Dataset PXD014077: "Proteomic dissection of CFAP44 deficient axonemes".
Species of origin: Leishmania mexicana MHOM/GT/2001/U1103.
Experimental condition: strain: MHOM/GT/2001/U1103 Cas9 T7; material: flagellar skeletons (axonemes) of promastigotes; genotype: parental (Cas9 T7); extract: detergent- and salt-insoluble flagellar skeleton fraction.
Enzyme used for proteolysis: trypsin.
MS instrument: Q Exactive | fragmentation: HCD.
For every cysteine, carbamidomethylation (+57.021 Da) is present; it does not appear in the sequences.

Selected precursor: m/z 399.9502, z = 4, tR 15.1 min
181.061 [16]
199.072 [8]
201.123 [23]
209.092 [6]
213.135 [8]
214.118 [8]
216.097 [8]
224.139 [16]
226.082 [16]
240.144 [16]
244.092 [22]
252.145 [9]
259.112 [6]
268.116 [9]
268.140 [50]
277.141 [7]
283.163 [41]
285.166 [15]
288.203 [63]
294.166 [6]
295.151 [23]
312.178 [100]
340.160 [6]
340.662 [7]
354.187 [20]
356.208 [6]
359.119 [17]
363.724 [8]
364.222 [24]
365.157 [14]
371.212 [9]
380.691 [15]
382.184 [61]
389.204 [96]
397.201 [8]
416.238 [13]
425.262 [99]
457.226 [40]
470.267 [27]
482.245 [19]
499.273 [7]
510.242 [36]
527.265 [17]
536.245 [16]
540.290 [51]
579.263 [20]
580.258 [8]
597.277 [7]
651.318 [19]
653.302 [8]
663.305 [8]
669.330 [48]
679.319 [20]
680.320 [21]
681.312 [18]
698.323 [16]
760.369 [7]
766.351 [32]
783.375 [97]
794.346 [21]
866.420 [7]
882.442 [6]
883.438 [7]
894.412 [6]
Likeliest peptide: QRNQSTVNEDIHR (confidence 99%)
Modifications: none
Molecular formula: C63H105N25O24
Share of listed intensity explained: 55%
Bond coverage: 8 of 12
From protein: Dynein regulatory complex protein 10 (LMXM_16_1410, E9AQV3)
Protein positions: 279-291
Observed mass: 1595.772 Da
Order not shown by the fragments: Q1-R2, N3-Q4, S5-T6, H12-R13
Labelled peaks: 312.178 is y2 +HR, 425.262 is y3 +I, 213.135 is y3++, 540.290 is y4 +D, 669.330 is y5 +E, 783.375 is y6 +N, 882.442 is y7 +V, 285.166 is b2 +QR, 527.265 is b4 +NQ, 294.166 is y2-H2O, 295.151 is y2-NH3, 651.318 is y5-H2O, 766.351 is y6-NH3, 268.140 is b2-NH3, 382.184 is b3-NH3, 510.242 is b4-NH3, 597.277 is b5-NH3, 698.323 is b6-NH3, 371.212 is a3, 499.273 is a4, 201.123 is int. TV, 214.118 is int. VN, 216.097 is int. QS, 226.082 is int. NE-H2O, 244.092 is int. NE, 359.119 is int. NED, 883.438 is y7 13C